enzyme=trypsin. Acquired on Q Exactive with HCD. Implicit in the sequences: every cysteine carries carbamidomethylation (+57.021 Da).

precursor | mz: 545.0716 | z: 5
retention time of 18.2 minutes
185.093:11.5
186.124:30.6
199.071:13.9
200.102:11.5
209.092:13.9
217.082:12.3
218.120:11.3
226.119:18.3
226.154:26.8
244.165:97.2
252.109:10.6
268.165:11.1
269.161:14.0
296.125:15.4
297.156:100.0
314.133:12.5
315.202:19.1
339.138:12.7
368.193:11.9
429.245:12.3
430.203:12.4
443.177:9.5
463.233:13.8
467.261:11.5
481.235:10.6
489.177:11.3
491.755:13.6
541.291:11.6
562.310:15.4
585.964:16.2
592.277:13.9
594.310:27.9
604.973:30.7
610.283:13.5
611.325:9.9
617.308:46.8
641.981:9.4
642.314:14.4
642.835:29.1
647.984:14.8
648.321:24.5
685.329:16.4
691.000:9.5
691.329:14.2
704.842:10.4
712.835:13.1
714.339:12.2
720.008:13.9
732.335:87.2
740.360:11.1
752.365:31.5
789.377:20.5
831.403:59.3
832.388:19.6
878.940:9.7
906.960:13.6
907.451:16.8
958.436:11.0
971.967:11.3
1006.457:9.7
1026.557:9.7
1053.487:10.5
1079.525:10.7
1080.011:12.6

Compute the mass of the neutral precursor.
2720.322 Da [(m/z − 1.00728) × 5].

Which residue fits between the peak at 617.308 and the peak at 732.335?
Here the gap is 115.027, a match for aspartate (D) with its residue mass of 115.027.

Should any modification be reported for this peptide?
No, there is none to report.

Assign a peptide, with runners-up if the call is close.
1. VAPAQPSEEGPGRKDENKVDGMNAPK: very high, 99%

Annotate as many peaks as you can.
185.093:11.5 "unassigned"
186.124:30.6 "unassigned"
199.071:13.9 "unassigned"
200.102:11.5 "unassigned"
209.092:13.9 "unassigned"
217.082:12.3 "unassigned"
218.120:11.3 "unassigned"
226.119:18.3 "unassigned"
226.154:26.8 "y2-18"
244.165:97.2 "y2"
252.109:10.6 "unassigned"
268.165:11.1 "b3"
269.161:14.0 "unassigned"
296.125:15.4 "internal PSE-18"
297.156:100.0 "internal PAQ"
314.133:12.5 "internal PSE"
315.202:19.1 "y3"
339.138:12.7 "unassigned"
368.193:11.9 "internal APAQ"
429.245:12.3 "y4"
430.203:12.4 "unassigned"
443.177:9.5 "internal PSEE"
463.233:13.8 "unassigned"
467.261:11.5 "b5"
481.235:10.6 "unassigned"
489.177:11.3 "unassigned"
491.755:13.6 "unassigned"
541.291:11.6 "unassigned"
562.310:15.4 "unassigned"
585.964:16.2 "y16^3+"
592.277:13.9 "unassigned"
594.310:27.9 "unassigned"
604.973:30.7 "y17^3+"
610.283:13.5 "internal PAQPSE"
611.325:9.9 "unassigned"
617.308:46.8 "y6"
641.981:9.4 "unassigned"
642.314:14.4 "unassigned"
642.835:29.1 "unassigned"
647.984:14.8 "y18^3+"
648.321:24.5 "y18^3+ M+1"
685.329:16.4 "unassigned"
691.000:9.5 "y19^3+"
691.329:14.2 "y19^3+ M+1"
704.842:10.4 "unassigned"
712.835:13.1 "unassigned"
714.339:12.2 "unassigned"
720.008:13.9 "y20^3+"
732.335:87.2 "y7"
740.360:11.1 "unassigned"
752.365:31.5 "y21^3+"
789.377:20.5 "unassigned"
831.403:59.3 "y8"
832.388:19.6 "unassigned"
878.940:9.7 "unassigned"
906.960:13.6 "y17^2+"
907.451:16.8 "unassigned"
958.436:11.0 "unassigned"
971.967:11.3 "unassigned"
1006.457:9.7 "unassigned"
1026.557:9.7 "unassigned"
1053.487:10.5 "unassigned"
1079.525:10.7 "unassigned"
1080.011:12.6 "unassigned"

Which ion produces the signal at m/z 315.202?
At m/z 315.202 the ion is y3, which denotes the last 3 residues (APK), charge 1+.

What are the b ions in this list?
b3 and b5.

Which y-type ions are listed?
y2, y3, y4, y6, y7, y8, y16, y17, y18, y19, y20 and y21.

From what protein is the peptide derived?
Eukaryotic translation initiation factor 4B (EIF4B, P23588), residues 512 to 537.